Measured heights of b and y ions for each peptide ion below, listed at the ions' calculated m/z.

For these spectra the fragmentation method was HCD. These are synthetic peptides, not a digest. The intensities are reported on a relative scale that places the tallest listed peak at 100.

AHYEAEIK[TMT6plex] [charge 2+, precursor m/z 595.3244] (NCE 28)
209.103 100 b2
372.167 39 b3
376.276 29 y1
489.360 22 y2
491.276 2 y6(2+)
501.209 20 b4
559.806 28 y7(2+)
572.246 13 b5
618.402 22 y3
689.440 34 y4
701.289 14 b6
814.373 8 b7
818.482 34 y5
981.545 65 y6

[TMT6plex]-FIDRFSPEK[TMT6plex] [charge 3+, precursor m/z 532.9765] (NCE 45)
301.689 19 y3(2+)
345.205 1 y4(2+)
376.276 83 y1
377.239 72 b1
381.229 26 b4(2+)
454.763 4 b5(2+)
490.323 49 b2
496.790 22 y6(2+)
498.279 4 b6(2+)
505.318 55 y2
546.806 2 b7(2+)
554.303 3 y7(2+)
602.371 93 y3
605.350 100 b3
610.845 4 y8(2+)
611.327 9 b8(2+)
689.403 32 y4
761.451 2 b4
836.472 23 y5
908.519 2 b5
995.551 1 b6
1221.646 3 b8

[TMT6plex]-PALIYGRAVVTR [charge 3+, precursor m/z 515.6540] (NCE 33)
175.119 95 y1
276.167 5 y2
375.235 18 y3
379.735 9 y7(2+)
398.260 27 b2
461.267 9 y8(2+)
474.303 23 y4
500.811 55 b7(2+)
511.344 100 b3
517.809 5 y9(2+)
536.329 18 b8(2+)
545.341 55 y5
574.351 9 y10(2+)
585.863 36 b9(2+)
609.870 9 y11(2+)
624.428 68 b4
635.398 64 b10(2+)
685.922 73 b11(2+)
787.492 9 b5

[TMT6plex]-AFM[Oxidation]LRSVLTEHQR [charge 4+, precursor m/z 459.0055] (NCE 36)
175.119 63 y1
220.622 66 y3(2+)
285.143 4 y4(2+)
301.207 22 b1
303.178 79 y2
335.667 10 y5(2+)
392.209 3 y6(2+)
432.752 12 b5(2+)
440.236 100 y3
441.743 3 y7(2+)
448.276 35 b2
476.268 36 b6(2+)
525.802 77 b7(2+)
569.279 52 y4
582.344 36 b8(2+)
595.311 8 b3
619.852 6 y10(2+)
632.868 13 b9(2+)
670.327 46 y5
697.389 16 b10(2+)
766.904 3 y12(2+)
783.411 10 y6

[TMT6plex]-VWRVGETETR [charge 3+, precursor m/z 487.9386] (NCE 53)
175.119 97 y1
276.167 100 y2
329.239 95 b1
336.213 13 b3(2+)
405.209 6 y3
414.258 7 b5(2+)
478.779 6 b6(2+)
506.257 11 y4
515.318 21 b2
567.289 1 y9(2+)
635.299 2 y5
692.321 11 y6
791.389 7 y7